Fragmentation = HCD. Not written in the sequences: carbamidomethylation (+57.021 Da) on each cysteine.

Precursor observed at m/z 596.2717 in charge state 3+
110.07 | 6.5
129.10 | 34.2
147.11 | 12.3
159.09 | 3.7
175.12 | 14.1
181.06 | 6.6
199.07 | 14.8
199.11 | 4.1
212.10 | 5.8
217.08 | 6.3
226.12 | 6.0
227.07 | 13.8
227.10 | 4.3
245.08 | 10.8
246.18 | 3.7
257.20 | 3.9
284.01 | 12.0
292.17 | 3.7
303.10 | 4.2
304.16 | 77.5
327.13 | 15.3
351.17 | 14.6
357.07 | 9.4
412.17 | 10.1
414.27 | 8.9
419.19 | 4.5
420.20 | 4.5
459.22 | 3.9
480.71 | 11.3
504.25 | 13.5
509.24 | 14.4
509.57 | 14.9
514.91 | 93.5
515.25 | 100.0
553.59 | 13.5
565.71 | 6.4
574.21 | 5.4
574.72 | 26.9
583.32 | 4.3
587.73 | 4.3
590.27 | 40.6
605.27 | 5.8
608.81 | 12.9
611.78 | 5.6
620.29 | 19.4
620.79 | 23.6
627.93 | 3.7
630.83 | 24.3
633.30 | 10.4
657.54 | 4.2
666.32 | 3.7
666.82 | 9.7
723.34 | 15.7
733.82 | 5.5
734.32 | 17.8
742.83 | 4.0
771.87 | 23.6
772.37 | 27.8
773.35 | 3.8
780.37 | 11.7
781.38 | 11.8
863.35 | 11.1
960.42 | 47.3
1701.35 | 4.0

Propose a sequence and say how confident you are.
EDPNDKKPEEWDER - 99%

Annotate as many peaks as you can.
- 515.25: y12+++ iso1
- 514.91: y12+++
- 304.16: y2
- 960.42: y7
- 590.27: precursor-H2O+++
- 772.37: y12++ iso1
- 771.87: y12++
- 734.32: y5
- 723.34: y11++
- 327.13: int DPN
- 175.12: y1
- 227.07: b2-H2O
- 608.81: y9++
- 480.71: y7++
- 863.35: y6
- 245.08: b2
- 217.08: a2
- 605.27: y4
- 733.82: b12-NH3++
- 419.19: y3
- 583.32: int PNDKK
- 159.09: immonium W
- 666.32: y10++